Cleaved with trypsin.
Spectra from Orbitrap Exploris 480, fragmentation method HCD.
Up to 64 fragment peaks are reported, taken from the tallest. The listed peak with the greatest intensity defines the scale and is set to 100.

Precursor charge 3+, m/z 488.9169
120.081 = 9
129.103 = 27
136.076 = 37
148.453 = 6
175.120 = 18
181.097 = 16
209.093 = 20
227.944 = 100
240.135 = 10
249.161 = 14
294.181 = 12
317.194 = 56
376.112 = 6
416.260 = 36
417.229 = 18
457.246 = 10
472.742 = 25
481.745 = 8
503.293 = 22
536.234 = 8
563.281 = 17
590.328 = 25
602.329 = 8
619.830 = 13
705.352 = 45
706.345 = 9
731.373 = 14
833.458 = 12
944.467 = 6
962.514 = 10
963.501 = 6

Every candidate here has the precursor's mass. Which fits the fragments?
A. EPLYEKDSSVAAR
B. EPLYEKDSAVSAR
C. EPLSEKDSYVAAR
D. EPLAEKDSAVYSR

Answer: A
Matches among the b and y ions: 11 for A, 9 for B, 5 for C and 3 for D.

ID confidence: confident
Peak annotations:
mz,ion
136.076,Imm-Y
175.120,y1
209.093,b2-H2O
317.194,y3
416.260,y4
417.229,y8(2+)
472.742,y9-H2O(2+)
481.745,y9(2+)
503.293,y5
536.234,internal YEKD
563.281,y10(2+)
590.328,y6
619.830,y11(2+)
705.352,y7
833.458,y8
944.467,y9-H2O